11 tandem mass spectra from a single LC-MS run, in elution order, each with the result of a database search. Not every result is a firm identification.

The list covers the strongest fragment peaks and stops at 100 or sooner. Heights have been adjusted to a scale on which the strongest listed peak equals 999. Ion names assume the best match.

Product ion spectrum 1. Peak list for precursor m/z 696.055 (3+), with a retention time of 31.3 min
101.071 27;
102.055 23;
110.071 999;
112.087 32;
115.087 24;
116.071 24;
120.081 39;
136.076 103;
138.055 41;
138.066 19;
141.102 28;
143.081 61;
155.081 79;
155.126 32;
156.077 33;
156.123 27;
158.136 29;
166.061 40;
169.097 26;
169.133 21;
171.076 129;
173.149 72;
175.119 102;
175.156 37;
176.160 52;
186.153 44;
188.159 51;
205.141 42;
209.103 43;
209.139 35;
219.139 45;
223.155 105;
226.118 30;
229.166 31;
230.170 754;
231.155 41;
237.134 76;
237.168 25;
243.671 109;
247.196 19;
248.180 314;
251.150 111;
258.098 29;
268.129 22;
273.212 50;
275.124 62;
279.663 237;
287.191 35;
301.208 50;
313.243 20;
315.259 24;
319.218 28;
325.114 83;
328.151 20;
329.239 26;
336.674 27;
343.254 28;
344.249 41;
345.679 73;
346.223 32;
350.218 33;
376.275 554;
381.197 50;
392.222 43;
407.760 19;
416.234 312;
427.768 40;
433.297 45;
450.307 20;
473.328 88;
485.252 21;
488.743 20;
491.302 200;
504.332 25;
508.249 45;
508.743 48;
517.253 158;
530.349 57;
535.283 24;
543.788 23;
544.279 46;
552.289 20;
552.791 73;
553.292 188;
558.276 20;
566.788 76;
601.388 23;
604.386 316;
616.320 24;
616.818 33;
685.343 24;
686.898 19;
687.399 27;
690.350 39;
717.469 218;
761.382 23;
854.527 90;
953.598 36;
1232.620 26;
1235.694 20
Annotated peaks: -
Putative peptide: none found

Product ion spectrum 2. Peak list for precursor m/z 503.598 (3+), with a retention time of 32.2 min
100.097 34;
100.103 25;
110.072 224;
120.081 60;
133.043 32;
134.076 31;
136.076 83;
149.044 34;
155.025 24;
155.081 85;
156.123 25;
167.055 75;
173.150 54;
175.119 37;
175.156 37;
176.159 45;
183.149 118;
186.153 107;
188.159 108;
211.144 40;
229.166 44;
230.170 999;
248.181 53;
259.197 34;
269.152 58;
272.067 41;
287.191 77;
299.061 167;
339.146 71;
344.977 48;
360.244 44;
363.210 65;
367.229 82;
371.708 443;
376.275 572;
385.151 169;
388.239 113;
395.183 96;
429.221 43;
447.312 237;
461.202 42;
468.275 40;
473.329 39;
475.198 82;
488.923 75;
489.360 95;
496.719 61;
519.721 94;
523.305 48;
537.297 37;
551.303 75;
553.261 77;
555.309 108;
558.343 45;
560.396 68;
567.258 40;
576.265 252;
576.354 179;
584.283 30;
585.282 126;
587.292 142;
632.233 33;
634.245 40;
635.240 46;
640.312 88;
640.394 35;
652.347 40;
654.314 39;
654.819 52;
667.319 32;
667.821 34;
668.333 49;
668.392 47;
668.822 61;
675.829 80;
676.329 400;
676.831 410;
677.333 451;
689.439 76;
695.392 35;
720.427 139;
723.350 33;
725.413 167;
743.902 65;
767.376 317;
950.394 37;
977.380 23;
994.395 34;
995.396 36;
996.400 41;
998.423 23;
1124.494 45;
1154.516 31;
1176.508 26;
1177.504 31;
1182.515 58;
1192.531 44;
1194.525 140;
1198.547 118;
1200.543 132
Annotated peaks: 133.043: imm(C(cam)), 136.076: imm(Y), 230.170: whole tag, 259.197: a1, 287.191: b1, 360.244: a2, 376.275: y1, 388.239: b2, 429.221: y5++, 489.360: y2, 523.305: a3, 551.303: b3, 560.396: y3, 652.347: b4, 720.427: y4
Putative peptide: [+229.1629]-GTYTDC[+57.0215]AIK[+229.1629] + a sodium ion in place of a proton (+21.982 Da) (site open), possible

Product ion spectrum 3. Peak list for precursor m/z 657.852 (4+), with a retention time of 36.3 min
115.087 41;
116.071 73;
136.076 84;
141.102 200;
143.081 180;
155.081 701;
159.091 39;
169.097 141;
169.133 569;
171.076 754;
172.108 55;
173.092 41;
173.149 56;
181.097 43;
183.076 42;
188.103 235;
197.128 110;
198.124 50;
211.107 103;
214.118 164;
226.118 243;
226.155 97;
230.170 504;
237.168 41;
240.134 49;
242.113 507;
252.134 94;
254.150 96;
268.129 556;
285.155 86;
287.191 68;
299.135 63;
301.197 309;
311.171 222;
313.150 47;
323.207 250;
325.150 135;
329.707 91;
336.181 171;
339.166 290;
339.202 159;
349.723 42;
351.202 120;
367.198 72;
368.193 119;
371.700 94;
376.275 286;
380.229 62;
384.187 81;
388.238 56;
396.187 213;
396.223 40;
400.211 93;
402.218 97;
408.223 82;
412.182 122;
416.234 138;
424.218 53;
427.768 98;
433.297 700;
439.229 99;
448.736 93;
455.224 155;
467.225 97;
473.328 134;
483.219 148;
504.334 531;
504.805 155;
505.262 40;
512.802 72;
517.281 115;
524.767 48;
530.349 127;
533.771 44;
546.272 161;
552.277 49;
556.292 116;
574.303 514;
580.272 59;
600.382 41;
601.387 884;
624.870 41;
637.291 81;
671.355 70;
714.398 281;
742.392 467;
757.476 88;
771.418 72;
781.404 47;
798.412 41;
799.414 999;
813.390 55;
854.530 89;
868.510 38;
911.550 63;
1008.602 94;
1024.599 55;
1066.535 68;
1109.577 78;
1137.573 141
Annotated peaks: 230.170: whole tag, 287.191: b1, 376.275: y1, 388.238: a2, 416.234: b2, 517.281: b3, 556.292: b4-H2O, 574.303: b4, 671.355: b5, 714.398: a6, 742.392: b6, 771.418: a7, 781.404: b7-H2O, 799.414: b7
Putative peptide: [+229.1629]-GETGPAGRPGEVGPPGPPGPAGEK[+229.1629] with an M+2 precursor, likely

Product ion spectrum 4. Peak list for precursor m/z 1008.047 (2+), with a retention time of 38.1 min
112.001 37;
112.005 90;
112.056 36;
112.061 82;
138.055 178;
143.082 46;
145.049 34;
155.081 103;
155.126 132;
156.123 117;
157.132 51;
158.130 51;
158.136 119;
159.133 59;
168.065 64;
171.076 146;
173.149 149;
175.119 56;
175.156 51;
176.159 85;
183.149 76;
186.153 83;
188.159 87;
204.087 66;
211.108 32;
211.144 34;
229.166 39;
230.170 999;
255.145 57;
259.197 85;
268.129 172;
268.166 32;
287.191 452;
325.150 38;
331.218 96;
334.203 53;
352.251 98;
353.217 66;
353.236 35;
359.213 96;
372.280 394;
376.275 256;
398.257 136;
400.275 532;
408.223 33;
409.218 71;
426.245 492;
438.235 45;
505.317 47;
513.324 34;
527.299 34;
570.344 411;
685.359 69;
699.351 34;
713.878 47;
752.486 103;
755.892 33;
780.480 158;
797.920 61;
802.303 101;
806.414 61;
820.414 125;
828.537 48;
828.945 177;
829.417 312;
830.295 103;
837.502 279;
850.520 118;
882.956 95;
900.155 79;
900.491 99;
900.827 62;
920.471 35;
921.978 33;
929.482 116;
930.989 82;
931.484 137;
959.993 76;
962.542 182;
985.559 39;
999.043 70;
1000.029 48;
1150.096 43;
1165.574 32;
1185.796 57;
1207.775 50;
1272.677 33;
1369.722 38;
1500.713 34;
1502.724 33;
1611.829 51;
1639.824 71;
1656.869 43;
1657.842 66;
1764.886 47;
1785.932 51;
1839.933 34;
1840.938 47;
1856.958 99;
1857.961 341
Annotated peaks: -
Putative peptide: unknown

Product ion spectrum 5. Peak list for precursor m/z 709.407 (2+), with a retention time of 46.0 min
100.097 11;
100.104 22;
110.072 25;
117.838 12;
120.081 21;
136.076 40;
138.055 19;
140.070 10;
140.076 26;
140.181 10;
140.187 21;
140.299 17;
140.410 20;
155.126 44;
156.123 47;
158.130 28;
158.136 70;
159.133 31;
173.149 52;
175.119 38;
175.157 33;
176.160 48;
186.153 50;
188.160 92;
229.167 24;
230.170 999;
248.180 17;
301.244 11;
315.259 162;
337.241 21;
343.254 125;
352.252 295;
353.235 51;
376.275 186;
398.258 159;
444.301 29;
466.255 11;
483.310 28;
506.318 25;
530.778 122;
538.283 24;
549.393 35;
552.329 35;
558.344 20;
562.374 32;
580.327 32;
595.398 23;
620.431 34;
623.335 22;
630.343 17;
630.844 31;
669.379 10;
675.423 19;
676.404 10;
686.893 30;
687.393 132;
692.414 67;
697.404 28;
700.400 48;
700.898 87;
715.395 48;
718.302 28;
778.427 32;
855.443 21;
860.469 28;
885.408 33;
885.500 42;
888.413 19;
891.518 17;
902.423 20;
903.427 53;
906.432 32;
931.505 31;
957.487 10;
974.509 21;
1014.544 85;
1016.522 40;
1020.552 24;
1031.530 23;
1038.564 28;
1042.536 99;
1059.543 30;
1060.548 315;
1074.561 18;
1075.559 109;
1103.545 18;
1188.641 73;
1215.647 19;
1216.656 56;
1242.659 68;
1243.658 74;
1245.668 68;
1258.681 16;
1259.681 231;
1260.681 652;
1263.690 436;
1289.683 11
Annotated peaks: 136.076: imm(Y), 230.170: whole tag, 315.259: a1, 343.254: b1, 376.275: y1, 444.301: b2, 538.283: y7++, 558.344: b3, 697.404: y4, 700.400: prec-H2O++, 700.898: prec-NH3++, 778.427: b5, 860.469: y5, 891.518: b6, 957.487: y6-NH3, 974.509: y6, 1014.544: a7, 1042.536: b7, 1075.559: y7
Putative peptide: [+229.1629]-ITNYGIEK[+229.1629] plus a sodium ion in place of a proton (+21.982 Da), site not determined, likely

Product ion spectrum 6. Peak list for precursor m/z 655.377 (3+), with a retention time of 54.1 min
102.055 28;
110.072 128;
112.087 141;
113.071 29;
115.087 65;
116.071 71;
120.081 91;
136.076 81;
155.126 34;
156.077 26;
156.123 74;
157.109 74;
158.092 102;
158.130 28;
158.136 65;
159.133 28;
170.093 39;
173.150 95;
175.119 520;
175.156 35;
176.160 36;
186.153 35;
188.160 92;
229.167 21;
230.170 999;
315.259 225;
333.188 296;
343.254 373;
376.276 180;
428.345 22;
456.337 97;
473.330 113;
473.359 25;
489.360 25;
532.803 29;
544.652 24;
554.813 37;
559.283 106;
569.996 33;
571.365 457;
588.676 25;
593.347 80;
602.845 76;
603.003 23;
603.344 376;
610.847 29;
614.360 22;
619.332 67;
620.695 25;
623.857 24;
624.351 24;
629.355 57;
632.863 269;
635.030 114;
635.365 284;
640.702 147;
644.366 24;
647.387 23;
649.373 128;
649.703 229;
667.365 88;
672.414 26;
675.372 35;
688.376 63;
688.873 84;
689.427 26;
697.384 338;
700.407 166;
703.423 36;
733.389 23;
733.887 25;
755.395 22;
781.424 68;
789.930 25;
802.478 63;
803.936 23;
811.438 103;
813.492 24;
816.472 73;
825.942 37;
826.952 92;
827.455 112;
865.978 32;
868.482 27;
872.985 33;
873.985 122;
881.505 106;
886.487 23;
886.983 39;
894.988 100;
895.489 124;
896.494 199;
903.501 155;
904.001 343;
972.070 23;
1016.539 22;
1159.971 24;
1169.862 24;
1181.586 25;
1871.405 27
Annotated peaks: -
Putative peptide: none found

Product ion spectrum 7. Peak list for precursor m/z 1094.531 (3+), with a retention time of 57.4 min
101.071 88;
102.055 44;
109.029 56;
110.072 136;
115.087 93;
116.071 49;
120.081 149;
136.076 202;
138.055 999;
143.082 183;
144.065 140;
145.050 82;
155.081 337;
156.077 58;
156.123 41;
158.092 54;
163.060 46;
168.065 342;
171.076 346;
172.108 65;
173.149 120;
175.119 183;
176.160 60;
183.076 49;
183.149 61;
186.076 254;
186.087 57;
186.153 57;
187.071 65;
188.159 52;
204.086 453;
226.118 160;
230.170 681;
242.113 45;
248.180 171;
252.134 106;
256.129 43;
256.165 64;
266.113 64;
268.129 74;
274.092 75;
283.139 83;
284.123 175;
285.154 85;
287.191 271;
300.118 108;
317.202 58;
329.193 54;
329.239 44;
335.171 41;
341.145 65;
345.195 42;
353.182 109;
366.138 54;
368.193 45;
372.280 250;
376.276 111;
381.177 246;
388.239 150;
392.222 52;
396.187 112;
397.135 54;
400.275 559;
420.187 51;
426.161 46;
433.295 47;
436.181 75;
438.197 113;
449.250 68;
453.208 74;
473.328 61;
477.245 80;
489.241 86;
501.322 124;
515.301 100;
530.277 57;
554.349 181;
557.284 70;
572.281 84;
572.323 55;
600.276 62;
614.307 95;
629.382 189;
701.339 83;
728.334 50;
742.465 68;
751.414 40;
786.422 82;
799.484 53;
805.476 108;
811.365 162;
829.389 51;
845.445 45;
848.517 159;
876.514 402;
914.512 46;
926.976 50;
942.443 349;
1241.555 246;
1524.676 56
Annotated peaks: 101.071: imm(Q), 102.055: imm(E), 120.081: imm(F), 158.092: y1-NH3, 175.119: y1, 226.118: internal PGA, 230.170: whole tag, 242.113: internal GAP[+15.9949], 252.134: internal PGP, 266.113: internal PGE-H2O, 268.129: internal P[+15.9949]GP, 283.139: internal GPQ, 284.123: internal PGE, 287.191: b1, 300.118: internal GEP[+15.9949], 329.193: y3, 372.280: a2, 381.177: internal PPGE, 396.187: internal P[+15.9949]GPQ, 400.275: b2, 453.208: internal P[+15.9949]GPQG, 477.245: internal PGPPGA, 554.349: b4, 557.284: y5, 600.276: internal P[+15.9949]GPQGF, 614.307: y6, 701.339: y7, 805.476: b7, 811.365: y17++, 829.389: y9, 848.517: a8, 876.514: b8, 942.443: y10, 1241.555: y13, 1524.676: y16
Putative peptide: [+229.1629]-GLPGPPGAP[+15.9949]GPQGFQGPPGEP[+15.9949]GEP[+15.9949]GASGPMGPR, unlikely

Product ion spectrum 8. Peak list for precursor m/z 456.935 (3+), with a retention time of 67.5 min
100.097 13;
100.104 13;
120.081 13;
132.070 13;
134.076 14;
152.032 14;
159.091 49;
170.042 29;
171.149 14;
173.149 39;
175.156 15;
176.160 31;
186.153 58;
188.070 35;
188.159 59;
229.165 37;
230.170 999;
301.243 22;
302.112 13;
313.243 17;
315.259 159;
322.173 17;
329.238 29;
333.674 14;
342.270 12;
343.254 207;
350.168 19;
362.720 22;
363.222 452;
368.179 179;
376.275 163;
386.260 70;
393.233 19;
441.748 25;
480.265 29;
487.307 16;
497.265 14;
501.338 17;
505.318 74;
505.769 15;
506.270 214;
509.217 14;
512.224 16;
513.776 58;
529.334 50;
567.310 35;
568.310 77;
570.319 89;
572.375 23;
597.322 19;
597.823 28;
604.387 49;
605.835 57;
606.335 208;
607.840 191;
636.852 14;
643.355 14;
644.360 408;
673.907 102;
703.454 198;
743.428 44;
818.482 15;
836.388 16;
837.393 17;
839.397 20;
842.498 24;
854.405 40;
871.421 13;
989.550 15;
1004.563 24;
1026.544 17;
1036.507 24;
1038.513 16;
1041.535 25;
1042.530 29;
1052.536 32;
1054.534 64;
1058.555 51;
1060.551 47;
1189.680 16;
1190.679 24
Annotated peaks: 159.091: imm(W), 230.170: whole tag, 315.259: a1, 343.254: b1, 376.275: y1, 487.307: y2-H2O, 501.338: a2, 505.318: y2, 513.776: y6++, 529.334: b2, 604.387: y3, 703.454: y4, 1026.544: y6
Putative peptide: [+229.1629]-IWDVVEK[+229.1629] and a sodium ion in place of a proton (+21.982 Da), position not fixed by the fragments, probable

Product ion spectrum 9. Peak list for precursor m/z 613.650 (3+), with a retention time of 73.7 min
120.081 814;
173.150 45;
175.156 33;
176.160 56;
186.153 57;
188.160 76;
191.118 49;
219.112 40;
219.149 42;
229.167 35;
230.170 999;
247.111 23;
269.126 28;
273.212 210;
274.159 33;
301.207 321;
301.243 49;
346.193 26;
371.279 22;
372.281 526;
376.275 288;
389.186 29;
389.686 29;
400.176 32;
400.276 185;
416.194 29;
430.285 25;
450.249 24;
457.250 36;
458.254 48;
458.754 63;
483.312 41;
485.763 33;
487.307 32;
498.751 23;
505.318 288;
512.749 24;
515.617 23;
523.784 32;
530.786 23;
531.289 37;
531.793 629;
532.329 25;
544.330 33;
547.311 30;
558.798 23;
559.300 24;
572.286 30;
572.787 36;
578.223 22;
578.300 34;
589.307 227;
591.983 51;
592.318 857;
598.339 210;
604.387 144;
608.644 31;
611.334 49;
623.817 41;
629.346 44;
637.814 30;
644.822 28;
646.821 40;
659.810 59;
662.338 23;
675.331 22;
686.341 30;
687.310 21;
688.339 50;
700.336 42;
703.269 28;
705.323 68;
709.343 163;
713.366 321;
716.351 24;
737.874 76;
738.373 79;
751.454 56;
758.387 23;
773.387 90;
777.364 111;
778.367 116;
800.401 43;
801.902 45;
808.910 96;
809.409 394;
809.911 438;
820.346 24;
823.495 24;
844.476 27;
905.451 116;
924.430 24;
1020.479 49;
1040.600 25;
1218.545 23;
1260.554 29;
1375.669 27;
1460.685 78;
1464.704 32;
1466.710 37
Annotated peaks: -
Putative peptide: unknown

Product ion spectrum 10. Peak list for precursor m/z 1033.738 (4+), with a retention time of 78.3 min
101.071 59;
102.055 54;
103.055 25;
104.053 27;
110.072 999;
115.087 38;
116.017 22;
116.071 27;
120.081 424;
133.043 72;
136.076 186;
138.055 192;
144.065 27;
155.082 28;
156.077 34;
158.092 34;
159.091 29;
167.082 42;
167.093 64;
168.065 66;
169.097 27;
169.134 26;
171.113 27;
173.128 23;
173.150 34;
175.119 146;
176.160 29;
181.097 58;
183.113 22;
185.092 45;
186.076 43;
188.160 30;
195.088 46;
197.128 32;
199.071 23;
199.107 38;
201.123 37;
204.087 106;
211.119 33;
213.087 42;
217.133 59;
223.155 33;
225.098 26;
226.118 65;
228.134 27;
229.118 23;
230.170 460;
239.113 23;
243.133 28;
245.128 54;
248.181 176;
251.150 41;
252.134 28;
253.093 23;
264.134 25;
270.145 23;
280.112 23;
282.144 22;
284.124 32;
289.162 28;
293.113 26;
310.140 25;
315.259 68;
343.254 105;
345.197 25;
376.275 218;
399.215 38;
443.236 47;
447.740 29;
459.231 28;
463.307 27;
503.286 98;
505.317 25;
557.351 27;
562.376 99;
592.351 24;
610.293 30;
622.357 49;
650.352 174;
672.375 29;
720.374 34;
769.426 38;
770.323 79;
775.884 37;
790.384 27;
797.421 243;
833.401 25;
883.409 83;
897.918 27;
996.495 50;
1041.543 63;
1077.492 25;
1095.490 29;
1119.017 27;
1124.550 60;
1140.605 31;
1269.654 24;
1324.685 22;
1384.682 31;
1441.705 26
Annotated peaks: 101.071: imm(Q), 102.055: imm(E), 110.072: imm(H), 120.081: imm(F), 133.043: imm(C(cam)), 136.076: imm(Y), 158.092: y1-NH3, 167.093: internal GH-CO, 173.128: internal TV-CO, 175.119: y1, 183.113: internal TV-H2O, 195.088: internal GH, 201.123: internal TV, 211.119: internal TH-CO, 217.133: internal FP-CO, 223.155: internal HL-CO, 225.098: internal HS, 228.134: internal VQ, 229.118: internal VE, 230.170: whole tag, 239.113: internal TH, 243.133: internal LE, 245.128: internal FP, 251.150: internal HL, 315.259: a1, 343.254: b1, 503.286: b2, 610.293: y5, 622.357: a3, 650.352: b3, 769.426: a4, 770.323: y6, 797.421: b4, 833.401: b12++, 883.409: y7, 897.918: b13++, 996.495: y8, 1041.543: b6, 1077.492: b17++, 1119.017: b18-H2O++, 1124.550: y9, 1140.605: b7, 1269.654: b8, 1384.682: b9, 1441.705: b10
Putative peptide: [+229.1629]-LC[+57.0215]FFPFVEN[+0.9840]GHSESSGQTHLEGDTVQIIC[+57.0215]NTGYR with an M+2 precursor, probable
Modifications: a TMT 6/10/11-plex tag on the N-terminus, carbamidomethylation on C2, deamidation on N9 and carbamidomethylation on C29 | Molecular formula: C177[13C]4H270N47[15N]O59S2

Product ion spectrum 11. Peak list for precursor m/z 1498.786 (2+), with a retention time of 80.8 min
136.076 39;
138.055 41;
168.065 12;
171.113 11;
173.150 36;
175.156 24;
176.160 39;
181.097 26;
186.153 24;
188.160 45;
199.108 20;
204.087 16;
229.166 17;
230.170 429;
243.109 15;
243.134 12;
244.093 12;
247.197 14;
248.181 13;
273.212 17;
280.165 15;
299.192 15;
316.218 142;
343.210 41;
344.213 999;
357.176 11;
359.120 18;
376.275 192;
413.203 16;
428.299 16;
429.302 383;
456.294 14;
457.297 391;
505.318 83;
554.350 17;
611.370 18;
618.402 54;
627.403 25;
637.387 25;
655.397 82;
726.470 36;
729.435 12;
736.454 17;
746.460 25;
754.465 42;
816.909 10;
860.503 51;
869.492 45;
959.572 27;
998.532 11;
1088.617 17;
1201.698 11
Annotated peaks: 136.076: imm(Y), 171.113: internal PT-CO, 181.097: internal PT-H2O, 199.108: internal PT, 230.170: whole tag, 243.109: internal NQ, 243.134: internal LE, 244.093: internal EN, 316.218: a1, 344.213: b1, 357.176: internal ENL, 359.120: internal N[+0.9840]EN, 376.275: y1, 413.203: internal PTVN[+0.9840], 429.302: a2, 457.297: b2, 505.318: y2, 554.350: b3, 618.402: y3, 627.403: a4, 637.387: b4-H2O, 655.397: b4, 726.470: a5, 729.435: y4-NH3, 736.454: b5-H2O, 746.460: y4, 754.465: b5, 860.503: y5, 869.492: b6, 959.572: y6, 998.532: b7, 1088.617: y7, 1201.698: y8
Putative peptide: [+229.1629]-NIPTVN[+0.9840]ENLENYYLEVNQLEK[+229.1629] with an M+1 precursor, probable
Modifications: a TMT 6/10/11-plex tag on the N-terminus, deamidation on N6 and a TMT 6/10/11-plex tag on K21 | Molecular formula: C128[13C]8H213N29[15N]2O44

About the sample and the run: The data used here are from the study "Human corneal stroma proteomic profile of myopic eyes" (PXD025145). The sample under study is from Homo sapiens. The sample: run type: fraction series; material: corneal stroma tissue (surgical lenticule); clinical group: myopia; tmt channels: low myopia (3 pools) and high myopia (3 pools); fraction: fraction 8. The proteins underwent trypsin digestion. MS2 spectra: HCD, acquired on Q Exactive.